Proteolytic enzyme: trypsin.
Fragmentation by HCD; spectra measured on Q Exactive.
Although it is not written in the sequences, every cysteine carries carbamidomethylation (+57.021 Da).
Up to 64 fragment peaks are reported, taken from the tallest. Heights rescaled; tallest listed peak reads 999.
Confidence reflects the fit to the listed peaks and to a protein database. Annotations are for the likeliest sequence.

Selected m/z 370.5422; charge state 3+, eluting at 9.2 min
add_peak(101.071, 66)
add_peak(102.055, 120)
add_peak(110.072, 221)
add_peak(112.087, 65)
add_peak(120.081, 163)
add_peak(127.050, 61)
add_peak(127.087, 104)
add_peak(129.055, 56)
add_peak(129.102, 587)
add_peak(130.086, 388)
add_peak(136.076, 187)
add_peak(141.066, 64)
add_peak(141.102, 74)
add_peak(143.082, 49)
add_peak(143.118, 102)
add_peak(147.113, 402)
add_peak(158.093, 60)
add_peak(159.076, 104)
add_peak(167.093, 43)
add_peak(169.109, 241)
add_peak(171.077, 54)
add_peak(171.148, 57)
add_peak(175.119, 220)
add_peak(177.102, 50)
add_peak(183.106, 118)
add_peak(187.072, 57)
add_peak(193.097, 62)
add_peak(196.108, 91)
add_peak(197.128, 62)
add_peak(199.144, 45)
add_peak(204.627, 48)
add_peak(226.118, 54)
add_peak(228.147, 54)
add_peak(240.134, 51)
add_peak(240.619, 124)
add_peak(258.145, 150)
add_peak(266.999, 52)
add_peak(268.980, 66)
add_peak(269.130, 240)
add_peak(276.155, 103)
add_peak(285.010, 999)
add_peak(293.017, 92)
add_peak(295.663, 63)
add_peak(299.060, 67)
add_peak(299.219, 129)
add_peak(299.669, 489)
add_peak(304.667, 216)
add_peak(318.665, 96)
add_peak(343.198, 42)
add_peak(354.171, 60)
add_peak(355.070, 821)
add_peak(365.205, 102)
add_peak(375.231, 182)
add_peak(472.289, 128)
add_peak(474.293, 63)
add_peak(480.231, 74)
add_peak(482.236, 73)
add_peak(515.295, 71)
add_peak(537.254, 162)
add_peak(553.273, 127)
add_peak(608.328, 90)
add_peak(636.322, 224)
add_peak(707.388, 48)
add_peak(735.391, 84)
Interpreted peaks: 102.055: immonium E, 110.072: immonium H, 112.087: immonium R-NH3, 129.102: y(1)-H2O, 130.086: y(1)-NH3, 147.113: y(1), 183.106: b(3)^2, 228.147: b(2), 240.619: b(4)^2, 258.145: y(2)-H2O, 269.130: b(5)^2, 276.155: y(2), 318.665: b(6)^2, 365.205: b(3), 474.293: y(4), 480.231: b(4), 537.254: b(5), 608.328: a(6), 636.322: b(6), 735.391: b(7)
Suggested sequence: RAHDGVVVEK - 90%
Mods: none; Chemical formula: C47H80N16O15; Precursor mass error: +5.3 ppm; Explained intensity: 37%; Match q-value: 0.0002